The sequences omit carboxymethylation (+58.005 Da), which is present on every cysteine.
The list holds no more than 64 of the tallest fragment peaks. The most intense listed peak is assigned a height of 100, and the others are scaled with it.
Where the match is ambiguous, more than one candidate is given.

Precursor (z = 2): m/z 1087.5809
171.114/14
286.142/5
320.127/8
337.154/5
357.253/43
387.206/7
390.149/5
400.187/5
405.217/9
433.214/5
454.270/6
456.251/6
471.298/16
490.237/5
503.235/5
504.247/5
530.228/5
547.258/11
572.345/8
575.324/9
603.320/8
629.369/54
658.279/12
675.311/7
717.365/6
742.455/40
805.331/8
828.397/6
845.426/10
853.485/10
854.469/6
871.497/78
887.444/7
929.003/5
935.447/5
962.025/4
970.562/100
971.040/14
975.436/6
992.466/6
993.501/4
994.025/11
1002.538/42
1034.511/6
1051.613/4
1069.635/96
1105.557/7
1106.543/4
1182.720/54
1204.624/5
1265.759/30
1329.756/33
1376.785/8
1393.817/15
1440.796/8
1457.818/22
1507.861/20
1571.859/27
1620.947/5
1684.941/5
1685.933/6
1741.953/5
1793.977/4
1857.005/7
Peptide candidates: {"AVFN(deam)GLNQM(ox)IVVELGTNPLK": "99%"}
Modifications: deamidation on N4 and oxidation on M9
Calculated mass: 2173.1453 Da
Explained intensity: 88%
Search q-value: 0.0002
Order taken from the database: A1-V2, P18-K20
Peak annotations: 171.114 -> b2 | 286.142 -> internal N(deam)GL | 320.127 -> internal FN(deam)G | 357.253 -> y3 | 390.149 -> internal NQM(ox) | 400.187 -> internal N(deam)GLN | 405.217 -> a4 | 433.214 -> b4 | 454.270 -> y4-17 | 471.298 -> y4 | 490.237 -> b5 | 503.235 -> internal LNQM(ox) | 572.345 -> y5 | 575.324 -> a6 | 603.320 -> b6 | 629.369 -> y6 | 717.365 -> b7 | 742.455 -> y7 | 828.397 -> b8-17 | 845.426 -> b8 | 853.485 -> y8-18 | 854.469 -> y8-17 | 871.497 -> y8 | 929.003 -> y17(2+) | 970.562 -> y9 | 975.436 -> b9-17 | 992.466 -> b9 | 994.025 -> y18-17(2+) | 1002.538 -> y18(2+) | 1051.613 -> y10-18 | 1069.635 -> y10 | 1105.557 -> b10 | 1182.720 -> y11 | 1204.624 -> b11 | 1265.759 -> y12-64 | 1329.756 -> y12 | 1393.817 -> y13-64 | 1440.796 -> y13-17 | 1457.818 -> y13 | 1507.861 -> y14-64 | 1571.859 -> y14 | 1620.947 -> y15-64 | 1684.941 -> y15 | 1685.933 -> y15 13C | 1741.953 -> y16 | 1857.005 -> y17

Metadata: Organism: Sus scrofa. Vocal fold dECM made by NaCl lysis, nuclease and isopropanol washes, then cryomilling. Lysates run as a single stacking gel band, reduced with DTT, alkylated with iodoacetic acid, trypsin digested. Nano-LC C18 3 h gradient, Orbitrap Fusion, HCD top speed. The sample: material: small intestinal submucosa; treatment: decellularized (commercial). Enzyme used for proteolysis: trypsin. The instrument in this experiment was Orbitrap Fusion.